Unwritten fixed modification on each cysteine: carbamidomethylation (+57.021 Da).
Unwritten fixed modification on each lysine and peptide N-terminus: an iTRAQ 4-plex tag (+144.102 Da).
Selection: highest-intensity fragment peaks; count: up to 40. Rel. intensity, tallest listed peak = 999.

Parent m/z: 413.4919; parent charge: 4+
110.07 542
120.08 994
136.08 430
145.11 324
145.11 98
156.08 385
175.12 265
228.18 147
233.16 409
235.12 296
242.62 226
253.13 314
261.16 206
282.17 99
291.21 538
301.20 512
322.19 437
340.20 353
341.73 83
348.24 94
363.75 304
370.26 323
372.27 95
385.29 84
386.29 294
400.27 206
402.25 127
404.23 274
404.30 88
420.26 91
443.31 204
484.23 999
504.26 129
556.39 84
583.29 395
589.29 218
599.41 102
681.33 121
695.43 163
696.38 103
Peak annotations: 110.07 is immonium H, 120.08 is immonium F, 145.11 is tag ion, 156.08 is y(1), 235.12 is y(2)-H2O, 242.62 is b(3)++, 253.13 is y(2), 282.17 is b(1), 443.31 is AVK internal, 484.23 is b(3), 556.39 is LAVK internal, 583.29 is b(4), 695.43 is y(5), 696.38 is b(5)
Plausible peptides: {"HSDVLFLAVKPH": 0.90}
Chemical formula: C72[13C]6H123N19[15N]2O18
Intensity explained: 46%
Bond coverage: 7 of 11
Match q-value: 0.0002
Stretches of unproven order: S2-D3, F6-L7, A8-K10

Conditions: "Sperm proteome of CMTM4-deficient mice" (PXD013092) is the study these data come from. Organism(s): Mus musculus. Digested with trypsin. For these measurements the instrument was Q Exactive.